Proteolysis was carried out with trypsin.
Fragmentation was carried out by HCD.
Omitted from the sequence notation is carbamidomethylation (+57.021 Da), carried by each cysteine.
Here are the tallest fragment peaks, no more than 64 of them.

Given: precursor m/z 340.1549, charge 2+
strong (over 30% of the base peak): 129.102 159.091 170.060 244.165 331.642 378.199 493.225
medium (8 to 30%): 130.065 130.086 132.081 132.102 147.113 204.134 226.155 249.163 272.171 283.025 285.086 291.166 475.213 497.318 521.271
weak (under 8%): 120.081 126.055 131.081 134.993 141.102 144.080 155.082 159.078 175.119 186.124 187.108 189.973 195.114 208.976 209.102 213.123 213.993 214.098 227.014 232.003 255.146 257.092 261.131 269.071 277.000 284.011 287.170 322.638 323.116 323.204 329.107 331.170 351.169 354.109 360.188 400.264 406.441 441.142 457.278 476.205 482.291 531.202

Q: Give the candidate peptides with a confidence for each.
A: WDSSGK
Match probability: 99%
Competing matches: none in contention

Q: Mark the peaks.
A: y1-H2O 129.102, y1-NH3 130.086, y1 147.113, immonium W 159.091, y2-H2O 186.124, y2-NH3 187.108, y2 204.134, y3 291.166, parent-NH3++ 331.642, y4-H2O 360.188, y4 378.199, y5-H2O 475.213, y5 493.225

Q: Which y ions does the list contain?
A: y1, y2, y3, y4 and y5.

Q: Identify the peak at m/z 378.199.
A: For m/z 378.199, the assignment is y4: the last 4 residues (SSGK), charge 1+.

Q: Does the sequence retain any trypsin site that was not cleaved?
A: No site was missed.